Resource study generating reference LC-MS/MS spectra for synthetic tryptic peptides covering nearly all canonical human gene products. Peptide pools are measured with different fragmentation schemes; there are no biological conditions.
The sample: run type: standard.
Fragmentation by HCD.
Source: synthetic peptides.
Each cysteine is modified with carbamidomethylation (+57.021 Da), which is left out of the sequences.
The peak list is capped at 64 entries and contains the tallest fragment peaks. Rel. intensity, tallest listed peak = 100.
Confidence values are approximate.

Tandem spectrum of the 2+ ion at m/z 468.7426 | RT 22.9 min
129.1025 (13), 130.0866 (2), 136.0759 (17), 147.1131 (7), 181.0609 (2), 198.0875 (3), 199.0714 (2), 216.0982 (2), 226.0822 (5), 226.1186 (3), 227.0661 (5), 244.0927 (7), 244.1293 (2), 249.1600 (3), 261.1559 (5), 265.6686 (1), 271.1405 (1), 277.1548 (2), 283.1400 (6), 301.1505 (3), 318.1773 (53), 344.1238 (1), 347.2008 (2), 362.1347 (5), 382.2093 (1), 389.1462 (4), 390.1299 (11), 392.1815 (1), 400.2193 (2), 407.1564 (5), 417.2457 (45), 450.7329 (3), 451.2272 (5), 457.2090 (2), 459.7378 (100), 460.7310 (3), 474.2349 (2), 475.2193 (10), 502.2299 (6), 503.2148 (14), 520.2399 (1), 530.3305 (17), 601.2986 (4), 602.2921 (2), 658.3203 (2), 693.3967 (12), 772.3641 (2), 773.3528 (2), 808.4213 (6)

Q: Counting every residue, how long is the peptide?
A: The peptide is 8 residues long.

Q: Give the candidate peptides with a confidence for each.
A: QDYLVGNK, firm

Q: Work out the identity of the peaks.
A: 147.1131: y1, 261.1559: y2, 318.1773: y3, 417.2457: y4, 530.3305: y5, 265.6686: y5++, 693.3967: y6, 347.2008: y6++, 808.4213: y7, 244.0927: b2, 407.1564: b3, 520.2399: b4, 129.1025: y1-H2O, 130.0866: y1-NH3, 244.1293: y2-NH3, 301.1505: y3-NH3, 400.2193: y4-NH3, 226.0822: b2-H2O, 227.0661: b2-NH3, 389.1462: b3-H2O, 390.1299: b3-NH3, 502.2299: b4-H2O, 503.2148: b4-NH3, 601.2986: b5-H2O, 658.3203: b6-H2O, 772.3641: b7-H2O, 773.3528: b7-NH3, 216.0982: a2, 459.7378: prec-H2O++, 249.1600: YL-CO internal, 271.1405: VGN internal, 277.1548: YL internal, 392.1815: DYL internal, 136.0759: Imm-Y